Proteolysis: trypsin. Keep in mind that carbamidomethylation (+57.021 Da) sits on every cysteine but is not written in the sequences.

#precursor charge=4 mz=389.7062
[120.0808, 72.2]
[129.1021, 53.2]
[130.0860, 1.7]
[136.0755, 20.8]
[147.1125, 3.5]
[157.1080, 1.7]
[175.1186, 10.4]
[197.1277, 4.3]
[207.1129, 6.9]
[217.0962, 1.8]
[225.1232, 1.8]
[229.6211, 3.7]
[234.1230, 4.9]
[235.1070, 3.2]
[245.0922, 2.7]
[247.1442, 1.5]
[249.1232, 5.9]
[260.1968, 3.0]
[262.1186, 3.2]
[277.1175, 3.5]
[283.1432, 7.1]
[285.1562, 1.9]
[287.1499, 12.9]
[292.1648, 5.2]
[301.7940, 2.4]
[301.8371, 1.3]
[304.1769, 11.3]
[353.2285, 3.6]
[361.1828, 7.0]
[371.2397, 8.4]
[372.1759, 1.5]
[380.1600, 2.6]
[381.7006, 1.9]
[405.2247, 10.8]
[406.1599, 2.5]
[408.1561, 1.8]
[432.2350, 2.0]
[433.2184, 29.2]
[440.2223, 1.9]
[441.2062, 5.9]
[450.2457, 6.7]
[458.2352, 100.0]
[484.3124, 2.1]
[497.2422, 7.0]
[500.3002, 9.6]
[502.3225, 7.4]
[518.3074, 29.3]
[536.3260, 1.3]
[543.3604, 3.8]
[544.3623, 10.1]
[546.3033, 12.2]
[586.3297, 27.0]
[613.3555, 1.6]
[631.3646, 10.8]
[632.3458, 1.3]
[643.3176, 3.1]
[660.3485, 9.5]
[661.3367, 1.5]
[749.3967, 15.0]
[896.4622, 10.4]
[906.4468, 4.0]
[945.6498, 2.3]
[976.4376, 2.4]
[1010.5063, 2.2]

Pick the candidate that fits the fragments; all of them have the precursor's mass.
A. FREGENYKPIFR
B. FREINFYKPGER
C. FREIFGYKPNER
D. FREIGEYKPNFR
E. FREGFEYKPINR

Candidate B: FREINFYKPGER. b and y ions that find a matching peak: 3 for A, 12 for B, 5 for C, 5 for D and 3 for E.

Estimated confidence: high
Labelled peaks:
175.12,y1
361.18,y3
458.24,y4
229.62,y4^2+
586.33,y5
749.40,y6
896.46,y7
1010.51,y8
304.18,b2
433.22,b3
546.30,b4
660.35,b5
157.11,y1-H2O
440.22,y4-H2O
441.21,y4-NH3
285.16,y5-NH3^2+
497.24,y8-NH3^2+
287.15,b2-NH3
643.32,b5-NH3
405.22,a3
518.31,a4
234.12,int. NF-CO
262.12,int. NF
292.16,int. YK
120.08,immonium F
136.08,immonium Y